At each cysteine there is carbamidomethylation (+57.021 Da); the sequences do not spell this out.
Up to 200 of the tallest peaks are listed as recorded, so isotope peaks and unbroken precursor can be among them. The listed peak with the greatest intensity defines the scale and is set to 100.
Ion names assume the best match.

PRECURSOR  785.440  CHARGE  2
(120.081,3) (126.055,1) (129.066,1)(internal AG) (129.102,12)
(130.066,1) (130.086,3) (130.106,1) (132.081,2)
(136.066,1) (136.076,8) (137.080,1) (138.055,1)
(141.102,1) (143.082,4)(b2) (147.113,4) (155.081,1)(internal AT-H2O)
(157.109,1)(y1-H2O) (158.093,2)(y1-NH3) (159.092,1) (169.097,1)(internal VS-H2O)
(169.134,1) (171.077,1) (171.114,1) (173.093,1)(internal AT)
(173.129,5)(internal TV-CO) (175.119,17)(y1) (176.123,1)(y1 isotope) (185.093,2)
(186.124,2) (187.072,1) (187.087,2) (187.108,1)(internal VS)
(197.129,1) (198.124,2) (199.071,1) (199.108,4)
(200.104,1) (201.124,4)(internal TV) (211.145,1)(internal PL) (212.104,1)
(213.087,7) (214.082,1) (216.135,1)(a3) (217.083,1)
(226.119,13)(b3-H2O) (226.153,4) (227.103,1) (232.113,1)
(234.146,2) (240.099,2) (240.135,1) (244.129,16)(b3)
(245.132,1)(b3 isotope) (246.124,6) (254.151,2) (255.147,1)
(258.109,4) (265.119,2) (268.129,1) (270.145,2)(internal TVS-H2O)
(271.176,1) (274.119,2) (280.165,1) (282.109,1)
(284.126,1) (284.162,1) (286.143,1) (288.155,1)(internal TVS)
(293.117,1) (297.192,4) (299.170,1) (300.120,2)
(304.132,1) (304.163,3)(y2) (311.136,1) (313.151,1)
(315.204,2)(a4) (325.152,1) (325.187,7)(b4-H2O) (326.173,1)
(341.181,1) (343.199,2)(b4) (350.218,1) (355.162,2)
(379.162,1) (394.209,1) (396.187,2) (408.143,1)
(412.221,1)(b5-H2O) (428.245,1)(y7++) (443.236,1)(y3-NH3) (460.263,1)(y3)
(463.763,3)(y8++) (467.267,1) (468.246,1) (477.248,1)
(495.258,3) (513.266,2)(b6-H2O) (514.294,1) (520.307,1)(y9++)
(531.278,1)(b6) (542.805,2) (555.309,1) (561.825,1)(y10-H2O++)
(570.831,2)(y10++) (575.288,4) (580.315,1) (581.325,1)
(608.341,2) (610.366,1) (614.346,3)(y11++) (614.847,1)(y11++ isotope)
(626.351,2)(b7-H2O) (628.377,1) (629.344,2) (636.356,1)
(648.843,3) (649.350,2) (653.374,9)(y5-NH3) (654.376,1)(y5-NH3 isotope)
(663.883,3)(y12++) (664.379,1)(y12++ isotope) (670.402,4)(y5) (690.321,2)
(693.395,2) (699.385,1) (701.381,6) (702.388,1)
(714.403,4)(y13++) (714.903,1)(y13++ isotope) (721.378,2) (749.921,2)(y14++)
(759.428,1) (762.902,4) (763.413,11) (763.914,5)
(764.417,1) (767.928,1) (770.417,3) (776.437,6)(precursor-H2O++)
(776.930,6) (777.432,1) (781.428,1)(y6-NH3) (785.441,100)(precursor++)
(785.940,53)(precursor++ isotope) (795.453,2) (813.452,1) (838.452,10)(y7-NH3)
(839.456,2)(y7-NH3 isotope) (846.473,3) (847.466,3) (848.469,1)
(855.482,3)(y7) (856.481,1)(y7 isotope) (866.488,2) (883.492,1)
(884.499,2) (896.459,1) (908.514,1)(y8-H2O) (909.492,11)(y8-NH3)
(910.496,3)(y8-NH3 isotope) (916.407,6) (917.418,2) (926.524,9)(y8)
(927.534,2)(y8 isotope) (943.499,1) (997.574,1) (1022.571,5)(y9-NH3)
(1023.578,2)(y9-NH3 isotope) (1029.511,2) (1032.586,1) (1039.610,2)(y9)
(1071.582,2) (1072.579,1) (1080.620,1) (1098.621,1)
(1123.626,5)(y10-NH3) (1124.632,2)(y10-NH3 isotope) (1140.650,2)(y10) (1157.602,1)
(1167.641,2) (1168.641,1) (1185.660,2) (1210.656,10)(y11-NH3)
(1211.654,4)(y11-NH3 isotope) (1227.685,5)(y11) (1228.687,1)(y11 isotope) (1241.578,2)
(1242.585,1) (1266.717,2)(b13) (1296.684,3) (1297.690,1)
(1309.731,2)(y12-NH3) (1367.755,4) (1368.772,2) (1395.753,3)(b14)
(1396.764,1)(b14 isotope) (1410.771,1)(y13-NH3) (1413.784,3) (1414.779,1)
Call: AATVSTLAGQPLRER (confident)
Chemical formula: C66H116N22O22
Share of listed intensity explained: 61%
Bonds covered: 12 of 14
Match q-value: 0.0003

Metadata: Enzyme: trypsin. Spectra from Q Exactive, fragmentation method HCD.